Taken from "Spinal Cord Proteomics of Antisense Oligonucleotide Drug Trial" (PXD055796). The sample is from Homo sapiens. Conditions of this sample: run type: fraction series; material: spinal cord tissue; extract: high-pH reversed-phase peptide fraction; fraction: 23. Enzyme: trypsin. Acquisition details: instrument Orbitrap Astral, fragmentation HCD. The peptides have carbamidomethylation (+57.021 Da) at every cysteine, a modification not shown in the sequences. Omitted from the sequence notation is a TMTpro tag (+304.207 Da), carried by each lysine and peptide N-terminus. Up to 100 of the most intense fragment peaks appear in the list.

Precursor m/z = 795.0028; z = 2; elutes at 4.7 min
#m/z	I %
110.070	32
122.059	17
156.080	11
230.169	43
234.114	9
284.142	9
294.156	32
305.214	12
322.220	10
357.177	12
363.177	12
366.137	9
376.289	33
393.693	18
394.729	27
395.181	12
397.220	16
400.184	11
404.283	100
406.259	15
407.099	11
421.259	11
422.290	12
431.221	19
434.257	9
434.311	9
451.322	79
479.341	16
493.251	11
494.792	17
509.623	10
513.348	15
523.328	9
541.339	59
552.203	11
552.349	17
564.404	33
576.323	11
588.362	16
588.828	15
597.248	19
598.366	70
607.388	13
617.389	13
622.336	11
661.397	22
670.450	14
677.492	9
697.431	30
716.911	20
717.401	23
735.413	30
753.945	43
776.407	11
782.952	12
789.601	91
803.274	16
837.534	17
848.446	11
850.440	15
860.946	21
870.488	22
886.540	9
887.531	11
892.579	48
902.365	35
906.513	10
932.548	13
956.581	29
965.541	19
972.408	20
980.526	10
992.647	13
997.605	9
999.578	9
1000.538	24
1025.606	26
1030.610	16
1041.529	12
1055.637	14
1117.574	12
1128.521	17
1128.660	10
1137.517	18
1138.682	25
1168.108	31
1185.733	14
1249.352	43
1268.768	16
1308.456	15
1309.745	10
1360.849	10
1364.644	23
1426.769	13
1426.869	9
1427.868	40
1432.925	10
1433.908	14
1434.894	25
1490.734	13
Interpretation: VHGVSQLIK (99%)
PTMs: only the fixed ones
Formula: C60[13C]14H127N15[15N]4O18
Monoisotopic mass: 1587.9958 Da
Precursor mass error: -3.0 ppm
Matched intensity: 31%
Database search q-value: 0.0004
Observed mass: 1587.991 Da
Interpreted peaks: 110.070 -> H immonium | 294.156 -> int. HGV | 305.214 -> tag ion | 376.289 -> a(1) | 404.283 -> b(1) | 451.322 -> y(1) | 513.348 -> a(2) | 523.328 -> b(2)-H2O | 541.339 -> b(2) | 564.404 -> y(2) | 598.366 -> b(3) | 677.492 -> y(3) | 697.431 -> b(4) | 892.579 -> y(5) | 997.605 -> a(7) | 1025.606 -> b(7) | 1138.682 -> b(8) | 1185.733 -> y(8)